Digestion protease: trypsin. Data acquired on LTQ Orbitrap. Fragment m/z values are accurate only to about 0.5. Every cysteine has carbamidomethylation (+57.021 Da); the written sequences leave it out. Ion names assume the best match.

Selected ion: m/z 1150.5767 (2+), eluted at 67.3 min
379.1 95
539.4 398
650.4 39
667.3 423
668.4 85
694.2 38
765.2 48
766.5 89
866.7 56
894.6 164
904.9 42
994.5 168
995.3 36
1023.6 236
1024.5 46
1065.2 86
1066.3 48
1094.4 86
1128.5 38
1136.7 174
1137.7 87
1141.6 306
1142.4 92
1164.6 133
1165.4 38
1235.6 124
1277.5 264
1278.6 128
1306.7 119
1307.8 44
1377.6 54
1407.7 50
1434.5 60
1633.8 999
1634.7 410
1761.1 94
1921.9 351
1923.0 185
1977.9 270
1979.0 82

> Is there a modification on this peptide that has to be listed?
Yes, the peptide has acetylation on the N-terminus.

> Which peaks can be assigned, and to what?
379.1 (y3); 539.4 (y4); 667.3 (y5); 766.5 (y6); 894.6 (y7); 1023.6 (y8); 1136.7 (y9); 1235.6 (y10); 1306.7 (y11); 1377.6 (y12); 1434.5 (y13); 1094.4 (y22(2+)); 694.2 (b8); 765.2 (b9); 994.5 (b12); 1164.6 (b14); 1277.5 (b15); 1633.8 (b18); 1921.9 (b20); 650.4 (y5-17); 1141.6 (precursor-18(2+)); 668.4 (y5 M+1); 995.3 (b12 M+1); 1024.5 (y8 M+1); 1137.7 (y9 M+1); 1165.4 (b14 M+1); 1278.6 (b15 M+1); 1307.8 (y11 M+1); 1634.7 (b18 M+1); 1923.0 (b20 M+1)

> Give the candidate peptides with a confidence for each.
(+42.01)-AQPAAAAAATGAAVIEQVQCFGR (secure, 99%)

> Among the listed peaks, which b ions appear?
b8, b9, b12, b14, b15, b18 and b20.

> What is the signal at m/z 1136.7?
You are looking at y9 at m/z 1136.7, which corresponds to the last 9 residues (IEQVQCFGR), charge 1+.

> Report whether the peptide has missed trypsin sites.
Missed cleavages: none.

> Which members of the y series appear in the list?
y3, y4, y5, y6, y7, y8, y9, y10, y11, y12, y13 and y22.